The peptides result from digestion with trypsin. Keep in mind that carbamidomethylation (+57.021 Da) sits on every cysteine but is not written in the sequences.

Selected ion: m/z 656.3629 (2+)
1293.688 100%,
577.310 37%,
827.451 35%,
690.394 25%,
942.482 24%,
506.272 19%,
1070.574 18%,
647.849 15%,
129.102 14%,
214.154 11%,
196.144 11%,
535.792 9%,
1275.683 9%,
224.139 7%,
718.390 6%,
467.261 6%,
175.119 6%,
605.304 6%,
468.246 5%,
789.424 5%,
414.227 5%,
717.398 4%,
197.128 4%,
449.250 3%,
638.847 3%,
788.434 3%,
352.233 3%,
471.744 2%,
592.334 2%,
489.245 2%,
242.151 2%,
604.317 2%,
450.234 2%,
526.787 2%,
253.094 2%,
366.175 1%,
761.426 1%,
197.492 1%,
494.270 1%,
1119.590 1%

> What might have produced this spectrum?
  QIKDHIAPYAR - secure

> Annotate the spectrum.
175.119 y1, 506.272 y4, 577.310 y5, 690.394 y6, 827.451 y7, 414.227 y7 2+, 942.482 y8, 471.744 y8 2+, 1070.574 y9, 535.792 y9 2+, 592.334 y10 2+, 242.151 b2, 489.245 y4-NH3, 526.787 y9-H2O 2+, 224.139 b2-H2O, 352.233 b3-H2O, 467.261 b4-H2O, 468.246 b4-NH3, 604.317 b5-H2O, 605.304 b5-NH3, 717.398 b6-H2O, 718.390 b6-NH3, 788.434 b7-H2O, 789.424 b7-NH3, 1119.590 b10-H2O, 214.154 a2, 647.849 prec-NH3 2+, 253.094 int(DH), 366.175 int(DHI), 494.270 int(IKDH)